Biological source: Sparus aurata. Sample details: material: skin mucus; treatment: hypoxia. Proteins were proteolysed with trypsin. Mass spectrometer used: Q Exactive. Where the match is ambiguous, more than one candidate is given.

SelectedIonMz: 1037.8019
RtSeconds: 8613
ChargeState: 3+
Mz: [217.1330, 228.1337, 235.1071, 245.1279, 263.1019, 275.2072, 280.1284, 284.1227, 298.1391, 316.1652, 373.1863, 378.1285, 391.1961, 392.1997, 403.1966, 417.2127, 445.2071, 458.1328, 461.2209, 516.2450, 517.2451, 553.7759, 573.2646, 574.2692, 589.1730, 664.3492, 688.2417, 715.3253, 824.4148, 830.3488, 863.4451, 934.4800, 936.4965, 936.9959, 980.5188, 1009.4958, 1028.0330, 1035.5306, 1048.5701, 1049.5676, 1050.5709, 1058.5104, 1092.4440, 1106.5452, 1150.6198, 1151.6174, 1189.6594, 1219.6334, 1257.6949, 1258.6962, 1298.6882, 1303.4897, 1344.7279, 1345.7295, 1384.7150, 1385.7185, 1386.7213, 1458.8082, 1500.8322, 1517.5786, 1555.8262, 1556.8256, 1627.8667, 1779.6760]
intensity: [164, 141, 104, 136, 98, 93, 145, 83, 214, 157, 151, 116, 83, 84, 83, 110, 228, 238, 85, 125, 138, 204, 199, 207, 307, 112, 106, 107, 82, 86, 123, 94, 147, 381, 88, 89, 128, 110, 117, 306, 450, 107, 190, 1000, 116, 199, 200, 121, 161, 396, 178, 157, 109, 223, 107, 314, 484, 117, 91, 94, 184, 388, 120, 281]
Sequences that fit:
1. C[Carbamidomethyl]EAN[Ammonia-loss]MVGDKEADVDFDIIPNANDTFTVK - 35%
Precursor neutral mass: 3110.384 Da
Annotated peaks: 1106.5452 [y10+], 589.1730 [b5+], 1779.6760 [b16+], 458.1328 [b4+], 553.7759 [y10++], 1303.4897 [b12+], 1219.6334 [y11+], 378.1285 [internal DFD], 688.2417 [b6+], 1517.5786 [b14+], 1009.4958 [y9+], 824.4148 [y7+]